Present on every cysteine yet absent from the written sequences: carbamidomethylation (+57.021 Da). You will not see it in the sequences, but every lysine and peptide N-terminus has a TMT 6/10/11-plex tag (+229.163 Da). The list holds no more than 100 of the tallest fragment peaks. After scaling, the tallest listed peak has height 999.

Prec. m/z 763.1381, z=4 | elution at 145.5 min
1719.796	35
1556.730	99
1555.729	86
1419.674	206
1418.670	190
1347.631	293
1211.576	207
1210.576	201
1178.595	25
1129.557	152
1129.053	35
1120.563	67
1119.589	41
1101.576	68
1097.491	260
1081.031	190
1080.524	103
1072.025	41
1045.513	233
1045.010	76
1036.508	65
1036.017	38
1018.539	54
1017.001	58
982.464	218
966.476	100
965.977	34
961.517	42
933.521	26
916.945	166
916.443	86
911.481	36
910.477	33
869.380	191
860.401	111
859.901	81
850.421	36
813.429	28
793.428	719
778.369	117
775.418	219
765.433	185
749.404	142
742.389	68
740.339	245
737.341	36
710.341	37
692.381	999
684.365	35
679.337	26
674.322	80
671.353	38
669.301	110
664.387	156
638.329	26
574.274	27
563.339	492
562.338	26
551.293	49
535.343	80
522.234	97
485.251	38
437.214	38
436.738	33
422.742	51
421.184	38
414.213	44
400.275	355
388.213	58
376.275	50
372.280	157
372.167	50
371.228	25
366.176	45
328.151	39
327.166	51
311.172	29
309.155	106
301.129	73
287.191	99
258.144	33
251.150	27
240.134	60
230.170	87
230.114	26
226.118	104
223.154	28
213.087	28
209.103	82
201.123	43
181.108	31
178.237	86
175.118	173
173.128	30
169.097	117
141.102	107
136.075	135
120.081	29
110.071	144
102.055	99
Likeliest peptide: GIYETPAGTVLYHAHLDIEAFTMDR
Match confidence: near certain, 99%
Next best: none close
Mods: only the fixed ones; Elemental formula: C135[13C]4H210N33[15N]O41S; Theoretical neutral mass: 3048.5218 Da; Bonds covered: 23 of 24; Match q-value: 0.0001; Protein: argininosuccinate synthase (ASS1, A0ABI7Y4R5); Residues: 331-355; Taxon: Felis catus; Observed mass: 3048.523 Da; Stretches of unproven order: M23-D24
Marked peaks: 692.381 = b4, 793.428 = b5, 563.339 = b3, 400.275 = b2, 1347.631 = y11, 1097.491 = y9, 740.339 = y6, 775.418 = b5-H2O, 982.464 = y8, 1211.576 = y10 isotope, 1419.674 = y12 isotope, 1210.576 = y10, 869.380 = y7, 1418.670 = y12, 1081.031 = y19 2+ isotope, 765.433 = a5, 175.118 = y1, 916.945 = y15 2+ isotope, 372.280 = a2, 664.387 = a4, 110.071 = imm(H), 136.075 = imm(Y), 778.369 = y13 2+, 169.097 = internal-PA, 860.401 = y14 2+ isotope, 669.301 = y5, 141.102 = internal-PA-CO, 226.118 = internal-PAG, 1080.524 = y19 2+, 102.055 = imm(E), 1556.730 = y13 isotope, 287.191 = b1, 522.234 = y4, 230.170 = whole tag, 916.443 = y15 2+, 1555.729 = y13, 209.103 = internal-HA, 859.901 = y14 2+, 535.343 = a3, 674.322 = y11 2+, 1045.010 = y18 2+, 301.129 = internal-YH, 1101.576 = b9-H2O, 240.134 = internal-GTV-H2O, 1018.539 = b8, 327.166 = internal-TPAG, 372.167 = internal-YHA, 366.176 = internal-HLD, 414.213 = internal-LYH, 201.123 = internal-TV, 961.517 = b7, 1119.589 = b9, 1072.025 = y19-NH3 2+, 328.151 = internal-ETP, 437.214 = internal-AHLD, 421.184 = y3, 485.251 = internal-LYHA, 911.481 = b15-H2O 2+, 1129.053 = y20 2+, 965.977 = y16 2+, 258.144 = internal-GTV, 181.108 = internal-HA-CO, 173.128 = internal-TV-CO, 120.081 = imm(F), 223.154 = internal-HL-CO, 251.150 = internal-HL, 933.521 = a7, 230.114 = internal-AGT, 371.228 = internal-GTVL

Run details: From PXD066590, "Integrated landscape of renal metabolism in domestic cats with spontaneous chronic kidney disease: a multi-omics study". Derived from Felis catus. Sample details: material: kidney medulla. Proteins were digested with trypsin. Run on Orbitrap Fusion Lumos.